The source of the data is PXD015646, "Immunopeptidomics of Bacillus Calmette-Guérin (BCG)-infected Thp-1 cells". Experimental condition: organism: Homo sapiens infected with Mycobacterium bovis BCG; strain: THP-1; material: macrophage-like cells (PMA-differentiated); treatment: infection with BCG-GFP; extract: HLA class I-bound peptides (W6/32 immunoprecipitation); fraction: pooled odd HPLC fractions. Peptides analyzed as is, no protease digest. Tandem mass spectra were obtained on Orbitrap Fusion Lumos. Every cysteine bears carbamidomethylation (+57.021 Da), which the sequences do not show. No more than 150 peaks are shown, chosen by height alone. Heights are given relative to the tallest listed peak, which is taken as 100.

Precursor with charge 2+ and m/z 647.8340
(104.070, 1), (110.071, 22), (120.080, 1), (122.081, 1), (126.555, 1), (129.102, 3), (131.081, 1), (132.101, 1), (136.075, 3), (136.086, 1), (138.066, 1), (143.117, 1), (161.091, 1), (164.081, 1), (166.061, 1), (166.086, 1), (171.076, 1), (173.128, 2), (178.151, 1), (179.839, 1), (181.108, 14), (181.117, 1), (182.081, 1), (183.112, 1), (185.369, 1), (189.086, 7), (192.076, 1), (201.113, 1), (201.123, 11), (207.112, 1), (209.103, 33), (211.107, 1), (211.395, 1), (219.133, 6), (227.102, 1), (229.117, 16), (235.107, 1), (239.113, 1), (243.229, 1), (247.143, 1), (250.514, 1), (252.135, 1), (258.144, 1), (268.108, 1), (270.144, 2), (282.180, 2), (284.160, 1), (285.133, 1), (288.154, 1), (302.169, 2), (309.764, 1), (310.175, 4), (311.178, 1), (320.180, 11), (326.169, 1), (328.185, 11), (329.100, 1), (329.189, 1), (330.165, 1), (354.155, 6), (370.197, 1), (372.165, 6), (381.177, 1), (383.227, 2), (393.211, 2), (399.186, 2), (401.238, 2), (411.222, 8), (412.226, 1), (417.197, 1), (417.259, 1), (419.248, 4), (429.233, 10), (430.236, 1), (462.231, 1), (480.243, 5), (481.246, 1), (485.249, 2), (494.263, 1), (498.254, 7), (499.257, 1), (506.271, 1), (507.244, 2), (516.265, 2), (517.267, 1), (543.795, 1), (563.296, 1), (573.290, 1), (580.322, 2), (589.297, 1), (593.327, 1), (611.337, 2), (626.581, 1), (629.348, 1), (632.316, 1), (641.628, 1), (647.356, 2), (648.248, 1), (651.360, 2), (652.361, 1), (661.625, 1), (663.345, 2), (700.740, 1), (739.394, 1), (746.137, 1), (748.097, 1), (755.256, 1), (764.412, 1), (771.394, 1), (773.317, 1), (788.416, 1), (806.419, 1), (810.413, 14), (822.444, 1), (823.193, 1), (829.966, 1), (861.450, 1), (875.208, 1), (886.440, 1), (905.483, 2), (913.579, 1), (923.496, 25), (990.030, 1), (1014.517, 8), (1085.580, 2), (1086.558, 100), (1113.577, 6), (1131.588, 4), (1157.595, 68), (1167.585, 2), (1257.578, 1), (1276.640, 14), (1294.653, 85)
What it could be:
- HAYIFRPEVY - 0.99
PTMs: none
Theoretical neutral mass: 1293.6506 Da
Protein: Protein TASOR (TASOR, Q9UK61)
Observed mass: 1293.653 Da
Fragment ions: imm H 110.071, imm F 120.080, imm Y 136.075, a2 181.108, y1 182.081, EV-CO internal 201.123, AY-CO internal 207.112, b2 209.103, EV-H2O internal 211.107, PE internal 227.102, EV internal 229.117, AY internal 235.107, PEV internal 326.169, b3-H2O 354.155, b3 372.165, IFR internal 417.259, b4 485.249, y4 507.244, YIFR internal 580.322, b5 632.316, y5 663.345, b6-NH3 771.394, b6 788.416, y6 810.413, y7-H2O 905.483, y7 923.496, b8 1014.517, a9 1085.580, y8 1086.558, b9 1113.577, y9 1157.595, prec 1294.653